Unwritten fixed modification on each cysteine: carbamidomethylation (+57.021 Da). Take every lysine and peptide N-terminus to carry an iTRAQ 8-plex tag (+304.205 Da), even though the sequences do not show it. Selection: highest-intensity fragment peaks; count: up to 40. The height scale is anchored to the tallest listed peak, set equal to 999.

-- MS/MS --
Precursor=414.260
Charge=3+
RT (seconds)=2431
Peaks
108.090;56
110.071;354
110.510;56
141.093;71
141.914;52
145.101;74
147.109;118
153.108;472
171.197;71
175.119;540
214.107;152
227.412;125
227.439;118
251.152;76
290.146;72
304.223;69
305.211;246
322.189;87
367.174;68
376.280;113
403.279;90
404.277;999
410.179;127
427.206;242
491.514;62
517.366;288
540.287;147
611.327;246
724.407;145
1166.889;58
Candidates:
- VLLALHDR: 99%
Modifications: only the fixed ones
Molecular formula: C49[13C]7H97N16[15N]O14
Calculated monoisotopic mass: 1239.7606 Da
Intensity explained: 69%
Bonds covered: 7 of 7
Residues the ladder does not order: none
Peaks accounted for: 110.071 immonium H, 175.119 y1, 214.107 y3++, 251.152 internal-LH, 290.146 y2, 305.211 intact tag, 322.189 internal-ALH, 404.277 b1, 410.179 y3-NH3, 427.206 y3, 517.366 b2, 540.287 y4, 611.327 y5, 724.407 y6

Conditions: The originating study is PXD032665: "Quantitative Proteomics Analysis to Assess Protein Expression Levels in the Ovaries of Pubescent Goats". The specimen is from Capra hircus. Recorded for this sample: strain: Anhui white goat; material: ovary; itraq mix: prepubertal and pubertal ovaries. The digest was prepared with trypsin. MS instrument: Q Exactive HF.